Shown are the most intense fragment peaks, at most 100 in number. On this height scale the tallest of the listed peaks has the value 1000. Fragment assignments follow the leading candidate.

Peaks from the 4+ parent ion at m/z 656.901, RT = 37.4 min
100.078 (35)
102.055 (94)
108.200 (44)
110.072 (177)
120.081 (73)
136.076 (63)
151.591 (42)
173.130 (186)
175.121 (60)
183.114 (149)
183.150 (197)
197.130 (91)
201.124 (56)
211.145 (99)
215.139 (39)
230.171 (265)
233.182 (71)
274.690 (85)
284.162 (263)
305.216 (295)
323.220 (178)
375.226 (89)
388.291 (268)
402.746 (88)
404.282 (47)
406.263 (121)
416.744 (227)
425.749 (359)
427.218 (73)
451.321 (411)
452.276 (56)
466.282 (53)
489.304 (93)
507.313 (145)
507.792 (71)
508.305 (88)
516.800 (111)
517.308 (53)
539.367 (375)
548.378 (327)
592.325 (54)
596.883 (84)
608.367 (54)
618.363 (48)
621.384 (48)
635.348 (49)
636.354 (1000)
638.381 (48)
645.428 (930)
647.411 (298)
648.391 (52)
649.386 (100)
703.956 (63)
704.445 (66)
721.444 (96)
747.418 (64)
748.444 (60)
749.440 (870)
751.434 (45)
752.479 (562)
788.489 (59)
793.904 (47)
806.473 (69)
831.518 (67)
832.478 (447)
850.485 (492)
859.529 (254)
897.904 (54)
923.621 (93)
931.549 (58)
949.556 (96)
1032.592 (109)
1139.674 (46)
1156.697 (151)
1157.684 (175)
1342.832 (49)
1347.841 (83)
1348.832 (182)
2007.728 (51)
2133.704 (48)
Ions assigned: 451.321: y1 | 548.378: y2 | 274.690: y2++ | 645.428: y3 | 323.220: y3++ | 539.367: y4++ | 596.883: y5++ | 647.411: y6++ | 703.956: y7++ | 752.479: y8++ | 406.263: b1 | 507.313: b2 | 636.354: b3 | 749.440: b4 | 850.485: b5 | 949.556: b6 | 489.304: b2-H2O | 832.478: b5-H2O | 931.549: b6-H2O | 1032.592: b7-H2O | 608.367: a3 | 721.444: a4 | 173.130: internal TV-CO | 183.114: internal TV-H2O | 183.150: internal PL-CO | 197.130: internal LT-H2O | 201.124: internal TV | 211.145: internal PL | 215.139: internal LT | 427.218: internal PLTD | 649.386: internal TDK[TMTpro] | 859.529: internal PLTDK[TMTpro] | 102.055: Imm-E | 305.216: cleaved tag
Best candidate: [TMTpro]-TTELTVTAPLTDK[TMTpro]PPK[TMTpro] (prob. 0.99)
Modified residues: a TMTpro tag on the N-terminus, a TMTpro tag on K13 and a TMTpro tag on K16 | Chemical formula: C100[13C]21H205N21[15N]6O35 | Calculated mass: 2623.5618 Da | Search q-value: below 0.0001 | Protein: Interleukin-1 receptor accessory protein-like 1 (Il1rapl1, P59823) | Position in protein: 228-243 | Measured neutral mass: 2623.575 Da | Order not fixed by the main ion series: T7-A8

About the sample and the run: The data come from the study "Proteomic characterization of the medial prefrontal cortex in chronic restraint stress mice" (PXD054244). Origin (species): Mus musculus. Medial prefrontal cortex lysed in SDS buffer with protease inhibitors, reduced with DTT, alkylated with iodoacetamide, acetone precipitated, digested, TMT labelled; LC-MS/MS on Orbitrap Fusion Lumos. Sample details: material: medial prefrontal cortex. Protein cleavage by trypsin. These spectra were measured on Orbitrap Fusion Lumos.